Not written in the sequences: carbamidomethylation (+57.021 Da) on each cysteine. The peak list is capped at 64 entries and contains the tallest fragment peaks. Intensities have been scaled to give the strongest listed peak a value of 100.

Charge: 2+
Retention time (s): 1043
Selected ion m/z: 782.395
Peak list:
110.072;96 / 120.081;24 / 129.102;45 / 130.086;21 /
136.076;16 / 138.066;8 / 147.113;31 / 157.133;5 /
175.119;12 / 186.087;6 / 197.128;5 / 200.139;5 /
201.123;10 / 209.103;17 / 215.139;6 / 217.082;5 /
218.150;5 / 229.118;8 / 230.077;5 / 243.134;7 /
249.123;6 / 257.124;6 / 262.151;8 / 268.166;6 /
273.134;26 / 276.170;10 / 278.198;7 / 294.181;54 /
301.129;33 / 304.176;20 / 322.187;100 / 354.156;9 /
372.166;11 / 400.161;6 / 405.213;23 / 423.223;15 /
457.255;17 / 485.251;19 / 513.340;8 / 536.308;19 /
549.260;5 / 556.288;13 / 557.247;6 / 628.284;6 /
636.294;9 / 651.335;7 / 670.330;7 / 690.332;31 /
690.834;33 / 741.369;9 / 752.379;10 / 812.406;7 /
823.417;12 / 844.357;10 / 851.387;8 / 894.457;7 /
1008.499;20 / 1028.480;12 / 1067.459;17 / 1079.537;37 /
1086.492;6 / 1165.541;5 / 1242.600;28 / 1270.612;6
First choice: LAHYANAATDIEFK [confident, 99%]
Mods: none
Bond coverage: 12 of 13
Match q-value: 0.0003
Neutral mass: 1562.775 Da
Residues whose order the peaks leave open: L1-A2
Peak labels:
147.113 y1
294.181 y2
423.223 y3
536.308 y4
651.335 y5
752.379 y6
823.417 y7
894.457 y8
1008.499 y9
1079.537 y10
1242.600 y11
690.332 y12++
322.187 b3
485.251 b4
556.288 b5
670.330 b6
741.369 b7
812.406 b8
1028.480 b10
1270.612 b12
129.102 y1-H2O
130.086 y1-NH3
276.170 y2-H2O
405.213 y3-H2O
304.176 b3-H2O
157.133 a2
457.255 a4
186.087 internal-AN
201.123 internal-DI-CO
209.103 internal-AH
217.082 internal-TD
229.118 internal-DI
257.124 internal-ANA
273.134 internal-HY-CO
301.129 internal-HY
372.166 internal-AHY
110.072 imm(H)
120.081 imm(F)
136.076 imm(Y)
690.834 y12++ iso1
Another precursor seems to contribute: LEHTIDNLDNISENTSSAESR (3+), giving y1 175.119, b2 243.134, y2 262.151, y5 549.260, y6 636.294, y8 851.387, y10 1067.459, b10 1165.541

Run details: The digestion used trypsin. The measurements used Q Exactive as the mass spectrometer and HCD for fragmentation.